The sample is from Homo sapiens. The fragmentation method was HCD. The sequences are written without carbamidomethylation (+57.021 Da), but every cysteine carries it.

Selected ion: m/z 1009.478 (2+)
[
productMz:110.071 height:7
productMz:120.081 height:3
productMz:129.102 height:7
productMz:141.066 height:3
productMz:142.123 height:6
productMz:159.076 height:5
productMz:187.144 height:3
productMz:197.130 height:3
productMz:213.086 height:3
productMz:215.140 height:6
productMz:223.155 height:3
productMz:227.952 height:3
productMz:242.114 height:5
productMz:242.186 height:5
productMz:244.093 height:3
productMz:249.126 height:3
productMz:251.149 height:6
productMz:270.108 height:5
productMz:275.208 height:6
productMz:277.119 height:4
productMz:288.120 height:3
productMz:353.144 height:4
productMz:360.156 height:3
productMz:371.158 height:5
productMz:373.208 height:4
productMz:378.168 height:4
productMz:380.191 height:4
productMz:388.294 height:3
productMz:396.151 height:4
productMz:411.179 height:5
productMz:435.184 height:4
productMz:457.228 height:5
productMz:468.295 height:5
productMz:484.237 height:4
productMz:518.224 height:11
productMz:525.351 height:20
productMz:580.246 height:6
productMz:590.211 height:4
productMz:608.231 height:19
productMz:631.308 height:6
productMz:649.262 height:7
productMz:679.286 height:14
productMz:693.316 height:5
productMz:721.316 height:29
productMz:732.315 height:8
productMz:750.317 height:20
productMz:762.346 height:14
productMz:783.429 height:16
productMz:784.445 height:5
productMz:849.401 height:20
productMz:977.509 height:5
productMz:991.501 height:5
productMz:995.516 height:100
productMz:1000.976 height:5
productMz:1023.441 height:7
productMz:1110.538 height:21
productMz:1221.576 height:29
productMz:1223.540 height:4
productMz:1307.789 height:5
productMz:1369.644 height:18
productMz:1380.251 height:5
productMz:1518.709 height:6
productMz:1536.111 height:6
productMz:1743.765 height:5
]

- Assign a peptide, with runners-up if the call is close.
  {"LTGTEFMQDPDEEHLKK": "very high"}

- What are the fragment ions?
  y(2) = 275.208 | y(3) = 388.294 | y(4) = 525.351 | y(6) = 783.429 | y(8) = 995.516 | y(9) = 1110.538 | y(11) = 1369.644 | b(2) = 215.140 | b(4) = 373.208 | b(9) = 1023.441 | b(15) = 1743.765 | y(1)-H2O = 129.102 | y(8)-H2O = 977.509 | y(10)-NH3 = 1221.576 | b(2)-H2O = 197.130 | b(5)-H2O = 484.237 | b(6)-H2O = 631.308 | b(7)-H2O = 762.346 | a(2) = 187.144 | p-NH3^2+ = 1000.976 | int TG-H2O = 141.066 | int TG = 159.076 | int DP = 213.086 | int HL-CO = 223.155 | int LK = 242.186 | int QD = 244.093 | int EF-CO = 249.126 | int HL = 251.149 | int GTE-H2O = 270.108 | int EF = 277.119 | int GTE = 288.120 | int TEF-H2O = 360.156 | int TEF = 378.168 | int EHL = 380.191 | int EEH = 396.151 | int GTEF = 435.184 | int PDEEH = 608.231 | int PDEEHL = 721.316 | H immonium = 110.071 | F immonium = 120.081

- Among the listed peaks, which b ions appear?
  b2, b4, b9 and b15.

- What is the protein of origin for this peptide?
  PDZ and LIM domain protein 7 (PDLIM7, Q9NR12), residues 173 to 189.

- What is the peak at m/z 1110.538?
  You are looking at y(9) at m/z 1110.538, which corresponds to the last 9 residues (DPDEEHLKK), charge 1+.